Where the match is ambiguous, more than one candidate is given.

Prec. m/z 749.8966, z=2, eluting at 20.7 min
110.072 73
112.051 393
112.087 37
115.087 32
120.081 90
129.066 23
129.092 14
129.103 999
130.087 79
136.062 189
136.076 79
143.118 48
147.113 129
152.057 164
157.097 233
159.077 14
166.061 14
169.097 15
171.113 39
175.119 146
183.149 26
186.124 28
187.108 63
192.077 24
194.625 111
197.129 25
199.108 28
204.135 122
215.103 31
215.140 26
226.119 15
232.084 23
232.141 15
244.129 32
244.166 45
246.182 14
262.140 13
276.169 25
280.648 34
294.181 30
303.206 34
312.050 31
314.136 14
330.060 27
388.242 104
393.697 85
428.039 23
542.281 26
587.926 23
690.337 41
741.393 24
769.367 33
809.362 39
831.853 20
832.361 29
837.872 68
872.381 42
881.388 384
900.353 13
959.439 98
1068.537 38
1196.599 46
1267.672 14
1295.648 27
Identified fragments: 112.087 Imm-R-NH3 | 129.103 y1-H2O | 130.087 y1-NH3 | 147.113 y1 | 186.124 y2-H2O | 187.108 y2-NH3 | 204.135 y2 | 303.206 y3 | 741.393 precursor-NH3++ | 1068.537 b10 | 1196.599 b11 | 1267.672 a12 | 1295.648 b12
Proposed sequence: (pyro)-QAISSVRDVEQVGK
Estimated probability: 0.90
Modifications: cyclisation to pyroglutamate on the N-terminus | Elemental formula: C63H107N19O23 | Monoisotopic mass: 1497.7787 Da | Precursor error: -0.0 ppm | Share of listed intensity explained: 34% | Protein's organism: Caulobacter vibrioides | Order not fixed by the main ion series: Q1-E10

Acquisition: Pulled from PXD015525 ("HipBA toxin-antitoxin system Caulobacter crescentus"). Origin (species): Caulobacter vibrioides NA1000. Sample details: strain: NA1000; material: cells; genotype: wild type; time: exponential phase; medium: PYE; extract: SCX fraction, IMAC phosphopeptide enrichment. Protein cleavage by trypsin. Instrument and fragmentation method: Q Exactive, HCD.